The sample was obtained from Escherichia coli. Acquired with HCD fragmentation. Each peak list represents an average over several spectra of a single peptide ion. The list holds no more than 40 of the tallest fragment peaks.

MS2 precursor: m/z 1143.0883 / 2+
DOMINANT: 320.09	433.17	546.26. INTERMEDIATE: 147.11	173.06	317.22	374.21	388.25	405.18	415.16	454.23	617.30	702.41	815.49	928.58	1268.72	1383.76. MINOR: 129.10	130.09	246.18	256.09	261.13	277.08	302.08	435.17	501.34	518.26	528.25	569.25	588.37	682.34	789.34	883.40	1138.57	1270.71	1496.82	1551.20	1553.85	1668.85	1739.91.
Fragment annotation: 147.11 = y1 | 246.18 = y2 | 317.22 = y3 | 388.25 = y4 | 501.34 = y5 | 588.37 = y6 | 702.41 = y7 | 815.49 = y8 | 928.58 = y9 | 1268.72 = y12 | 1383.76 = y13 | 1496.82 = y14 | 1553.85 = y15 | 1739.91 = y17 | 173.06 = b1 | 320.09 = b2 | 433.17 = b3 | 546.26 = b4 | 617.30 = b5 | 789.34 = b7 | 129.10 = y1-H2O | 130.09 = y1-NH3 | 256.09 = b2-CH4SO | 302.08 = b2-H2O | 415.16 = b3-H2O | 528.25 = b4-H2O | 405.18 = a3 | 518.26 = a4 | 261.13 = int(M[Oxidation]L) | 374.21 = int(M[Oxidation]LI) | 454.23 = int(PNEL)
Rank 1: [Carbamyl]-EM[Oxidation]LIADGIDPNELLNSLAAVK
Estimated probability: 0.99
Elemental formula: C98H165N25O35S | Theoretical neutral mass: 2284.1621 Da | Intensity explained: 95% | Backbone bonds with an ion: 18 of 20 | From protein: DNA-binding protein H-NS (hns, P0ACF8) | Protein's organism: Escherichia coli